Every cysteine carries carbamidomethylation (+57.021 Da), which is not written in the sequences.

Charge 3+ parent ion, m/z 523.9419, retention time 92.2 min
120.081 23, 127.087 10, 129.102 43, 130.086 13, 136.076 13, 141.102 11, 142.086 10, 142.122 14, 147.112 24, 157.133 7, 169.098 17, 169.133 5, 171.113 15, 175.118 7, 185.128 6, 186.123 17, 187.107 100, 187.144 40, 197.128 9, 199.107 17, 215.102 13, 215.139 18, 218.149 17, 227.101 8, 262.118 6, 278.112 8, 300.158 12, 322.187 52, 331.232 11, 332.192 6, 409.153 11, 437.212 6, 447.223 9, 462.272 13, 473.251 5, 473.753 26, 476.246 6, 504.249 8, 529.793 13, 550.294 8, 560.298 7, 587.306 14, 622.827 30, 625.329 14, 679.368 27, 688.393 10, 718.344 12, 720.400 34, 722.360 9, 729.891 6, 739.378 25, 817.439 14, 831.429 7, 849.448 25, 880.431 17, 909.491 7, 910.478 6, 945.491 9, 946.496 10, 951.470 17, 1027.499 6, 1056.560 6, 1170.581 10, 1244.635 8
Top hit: DVGKNFGINYMLAK
Conf.: 99%
Calculated monoisotopic mass: 1568.8021 Da
Error: +1.1 ppm
Backbone bonds with an ion: 11 of 13
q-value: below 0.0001
Source protein: Tyrosine--tRNA ligase (tyrS, A0ABM5LZV2)
Species: Bacillus atrophaeus
Stretches of unproven order: D1-V2, G3-K4
Ion assignments:
ion	m/z
y1	147.11
y2	218.15
y3	331.23
y4	462.27
y5	625.33
y6	739.38
y8	909.49
y9	1056.56
y10	1170.58
b2	215.10
b7	718.34
b8	831.43
b9	945.49
b9^2	473.25
y1-H2O	129.10
y1-NH3	130.09
y6-NH3	722.36
a2	187.11
internal NYM	409.15
imm F	120.08
imm Y	136.08
b9 isotope	946.50
Probably mixed in: LTIADLQEKIDNAK/3 at m/z 524.63, with b2 215.14, y3 332.19, y5 560.30, y6 688.39, y7 817.44, y11 1244.64

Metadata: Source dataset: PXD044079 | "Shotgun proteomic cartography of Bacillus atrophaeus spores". Taxon: Bacillus atrophaeus ATCC 9372. Experimental condition: strain: ATCC 9372; material: spores; extract: SDS-PAGE single band, trypsin digest. Protease for the digest: trypsin. For these measurements the instrument was Q Exactive HF.